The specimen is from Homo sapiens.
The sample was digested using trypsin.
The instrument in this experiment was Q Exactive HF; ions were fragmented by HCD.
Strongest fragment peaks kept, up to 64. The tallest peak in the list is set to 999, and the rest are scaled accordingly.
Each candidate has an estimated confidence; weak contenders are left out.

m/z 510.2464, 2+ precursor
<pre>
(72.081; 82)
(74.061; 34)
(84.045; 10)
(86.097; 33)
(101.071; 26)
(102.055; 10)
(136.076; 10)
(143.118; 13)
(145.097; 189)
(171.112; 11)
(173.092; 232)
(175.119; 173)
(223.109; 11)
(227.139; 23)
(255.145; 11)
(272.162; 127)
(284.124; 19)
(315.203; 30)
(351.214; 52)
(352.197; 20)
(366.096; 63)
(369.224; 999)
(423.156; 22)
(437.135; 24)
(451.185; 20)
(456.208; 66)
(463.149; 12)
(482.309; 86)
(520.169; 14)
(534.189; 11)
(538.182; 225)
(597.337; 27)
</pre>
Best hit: TAVC(triox)DIPPR
Confidence in the match: 90%
Also possible: nothing close
Formula: C41H70N12O16S
Calculated monoisotopic mass: 1018.4753 Da
Matched intensity: 91%
Backbone bonds with an ion: 6 of 8
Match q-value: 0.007
Precursor neutral mass: 1018.478 Da
Annotated peaks:
369.224: y3
173.092: b2
538.182: b5
145.097: a2
175.119: y1
272.162: b3
482.309: y4
72.081: imm V
366.096: internal VC(triox)D
351.214: y3-H2O
74.061: a1
86.097: imm L/I
597.337: y5
437.135: internal AVC(triox)D
423.156: b4
352.197: y3-NH3
520.169: b5-H2O
143.118: internal AV-CO
171.112: internal AV
255.145: y2-NH3